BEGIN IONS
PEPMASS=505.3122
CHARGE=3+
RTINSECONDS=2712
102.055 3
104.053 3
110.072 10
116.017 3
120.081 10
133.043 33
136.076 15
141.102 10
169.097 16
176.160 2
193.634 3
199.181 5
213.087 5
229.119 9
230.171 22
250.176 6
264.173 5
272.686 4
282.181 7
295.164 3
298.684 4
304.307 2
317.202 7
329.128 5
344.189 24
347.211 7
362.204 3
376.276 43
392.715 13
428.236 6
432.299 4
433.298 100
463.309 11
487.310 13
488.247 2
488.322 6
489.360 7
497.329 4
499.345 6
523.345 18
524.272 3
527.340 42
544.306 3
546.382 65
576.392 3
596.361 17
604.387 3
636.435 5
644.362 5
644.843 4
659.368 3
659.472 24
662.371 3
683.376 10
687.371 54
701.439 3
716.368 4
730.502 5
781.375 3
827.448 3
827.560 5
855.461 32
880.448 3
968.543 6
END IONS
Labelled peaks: 376.276 is y1+, 433.298 is y2+, 546.382 is y3+, 659.472 is y4+, 730.502 is y5+, 827.560 is y6+, 317.202 is b1+, 527.340 is b3+, 687.371 is b4+, 855.461 is b6+, 968.543 is b7+, 499.345 is a3+, 141.102 is internal PA-CO, 169.097 is internal PA, 282.181 is internal PAL, 329.128 is internal C[Carbamidomethyl]PA, 133.043 is imm. C(cam), 230.171 is tag ion
Candidates, best first:
1. [TMT6plex]-SPIC[Carbamidomethyl]PALLGK[TMT6plex] | firm
Chemical formula: C63[13C]8H122N14[15N]2O17S; Theoretical neutral mass: 1512.9104 Da; From protein: NAD-dependent protein deacylase sirtuin-5, mitochondrial (Sirt5, Q68FX9); Protein positions: 178-187; Order taken from the database: P2-I3

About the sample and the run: Sample origin: Rattus norvegicus. Sample conditions: material: adenohypophysis; multiplexed conditions: negative control and GnRH (gonadorelin) treated. Proteolysis: trypsin. Fragmentation: HCD; instrument: Q Exactive HF.